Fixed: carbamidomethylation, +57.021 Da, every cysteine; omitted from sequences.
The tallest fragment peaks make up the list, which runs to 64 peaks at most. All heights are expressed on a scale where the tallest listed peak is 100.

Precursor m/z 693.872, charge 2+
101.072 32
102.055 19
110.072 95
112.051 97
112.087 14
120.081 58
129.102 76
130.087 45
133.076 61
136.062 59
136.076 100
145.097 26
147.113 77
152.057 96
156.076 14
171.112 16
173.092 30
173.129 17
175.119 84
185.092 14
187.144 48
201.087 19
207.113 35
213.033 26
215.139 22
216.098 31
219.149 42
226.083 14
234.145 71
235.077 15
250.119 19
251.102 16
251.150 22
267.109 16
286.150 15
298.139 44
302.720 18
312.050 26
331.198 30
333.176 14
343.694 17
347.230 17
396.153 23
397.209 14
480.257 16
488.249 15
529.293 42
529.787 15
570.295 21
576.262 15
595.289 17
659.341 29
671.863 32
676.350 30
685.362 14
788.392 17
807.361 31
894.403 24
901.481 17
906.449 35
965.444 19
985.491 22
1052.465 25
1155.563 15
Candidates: {"TIDRLEQEVQR": "confident, 99%"}
PTMs: none; Elemental formula: C57H99N19O21; Share of listed intensity explained: 17%; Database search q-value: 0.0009; Source protein: Alpha-mannosidase (aman-2, Q2PJ74); Protein positions: 60-70; Measured neutral mass: 1385.729 Da
Matched peaks:
101.072 32 immonium Q
102.055 19 immonium E
110.072 95 ?
112.051 97 ?
112.087 14 immonium R-17
120.081 58 ?
129.102 76 ?
130.087 45 ?
133.076 61 ?
136.062 59 ?
136.076 100 ?
145.097 26 ?
147.113 77 ?
152.057 96 ?
156.076 14 ?
171.112 16 ?
173.092 30 ?
173.129 17 ?
175.119 84 y1
185.092 14 ?
187.144 48 a2
201.087 19 ?
207.113 35 ?
213.033 26 ?
215.139 22 b2
216.098 31 ?
219.149 42 ?
226.083 14 ?
234.145 71 ?
235.077 15 ?
250.119 19 ?
251.102 16 ?
251.150 22 ?
267.109 16 ?
286.150 15 y2-17
298.139 44 ?
302.720 18 ?
312.050 26 ?
331.198 30 ?
333.176 14 ?
343.694 17 ?
347.230 17 ?
396.153 23 ?
397.209 14 ?
480.257 16 ?
488.249 15 ?
529.293 42 y8^2
529.787 15 ?
570.295 21 ?
576.262 15 ?
595.289 17 ?
659.341 29 ?
671.863 32 ?
676.350 30 ?
685.362 14 parent-17^2
788.392 17 y6
807.361 31 ?
894.403 24 ?
901.481 17 y7
906.449 35 ?
965.444 19 ?
985.491 22 b8
1052.465 25 ?
1155.563 15 ?
Likely also present: TAYSASPDDGTFR/2 at m/z 694.31, with 173.092 b2, 480.257 y4, 595.289 y5, 807.361 y7, 894.403 y8, 1052.465 y10

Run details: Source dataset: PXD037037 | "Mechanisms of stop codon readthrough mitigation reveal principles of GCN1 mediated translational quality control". The study covers Caenorhabditis elegans and Homo sapiens. Protease: trypsin. Instrument = Q Exactive HF; fragmentation = HCD.